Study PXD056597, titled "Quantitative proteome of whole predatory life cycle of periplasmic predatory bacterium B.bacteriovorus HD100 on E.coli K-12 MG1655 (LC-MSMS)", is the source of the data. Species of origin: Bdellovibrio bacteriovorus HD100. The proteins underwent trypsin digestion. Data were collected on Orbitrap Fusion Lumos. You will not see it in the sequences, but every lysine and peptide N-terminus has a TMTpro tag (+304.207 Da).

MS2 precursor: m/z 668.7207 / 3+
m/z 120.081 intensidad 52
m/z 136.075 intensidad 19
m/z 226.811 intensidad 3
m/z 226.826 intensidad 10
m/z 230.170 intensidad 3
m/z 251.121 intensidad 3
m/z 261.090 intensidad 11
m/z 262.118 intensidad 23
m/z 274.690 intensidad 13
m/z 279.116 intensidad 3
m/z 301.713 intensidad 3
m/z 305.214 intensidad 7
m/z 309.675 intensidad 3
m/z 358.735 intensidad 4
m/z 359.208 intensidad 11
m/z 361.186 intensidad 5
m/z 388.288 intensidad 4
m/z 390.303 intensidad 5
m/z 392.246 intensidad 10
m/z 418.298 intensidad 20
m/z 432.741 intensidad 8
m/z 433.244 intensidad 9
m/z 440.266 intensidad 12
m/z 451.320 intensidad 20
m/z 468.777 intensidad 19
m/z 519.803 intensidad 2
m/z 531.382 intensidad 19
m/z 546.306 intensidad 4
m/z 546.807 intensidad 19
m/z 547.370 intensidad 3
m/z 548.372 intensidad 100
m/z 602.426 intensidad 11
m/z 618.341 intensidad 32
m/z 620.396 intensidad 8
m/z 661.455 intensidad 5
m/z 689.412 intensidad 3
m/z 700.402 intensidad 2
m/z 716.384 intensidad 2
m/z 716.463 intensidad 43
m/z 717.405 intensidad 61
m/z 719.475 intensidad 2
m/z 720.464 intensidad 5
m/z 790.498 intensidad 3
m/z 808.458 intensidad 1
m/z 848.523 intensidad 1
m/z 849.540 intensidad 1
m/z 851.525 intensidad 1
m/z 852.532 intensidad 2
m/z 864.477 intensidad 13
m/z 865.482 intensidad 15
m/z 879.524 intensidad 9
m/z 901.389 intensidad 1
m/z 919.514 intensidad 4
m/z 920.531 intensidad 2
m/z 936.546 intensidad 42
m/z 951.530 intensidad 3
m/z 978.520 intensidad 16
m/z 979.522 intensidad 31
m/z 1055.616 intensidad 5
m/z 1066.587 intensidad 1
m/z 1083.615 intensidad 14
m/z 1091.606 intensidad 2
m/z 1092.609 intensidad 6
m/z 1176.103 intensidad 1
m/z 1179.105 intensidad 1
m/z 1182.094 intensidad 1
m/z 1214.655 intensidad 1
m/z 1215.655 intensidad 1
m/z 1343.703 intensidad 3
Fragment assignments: y1 +K at 451.320; y2 +P at 548.372; y2++ at 274.690; y3 +I at 661.455; y4 +E at 790.498; b1 +I at 418.298; b2 +I at 531.382; b4 +AN at 716.463; b5 +Y at 879.524; b6 +G at 936.546; b7 +F at 1083.615; b8 +M at 1214.655; b9 +E at 1343.703; b6-NH3 at 919.514; b7-NH3 at 1066.587; a1 at 390.303; a5 at 851.525; a7 at 1055.616; internal-FM-CO at 251.121; internal-ME at 261.090; internal-FM at 279.116; immonium F at 120.081; immonium Y at 136.075; intact tag at 305.214; b8 iso1 at 1215.655
Sequences that fit:
- IIANYGFMEIPK: 99%
PTMs: only the fixed ones
Precursor mass error: -0.4 ppm
Taxon: Bdellovibrio bacteriovorus
Neutral mass: 2003.140 Da
Residues the ladder does not order: A3-N4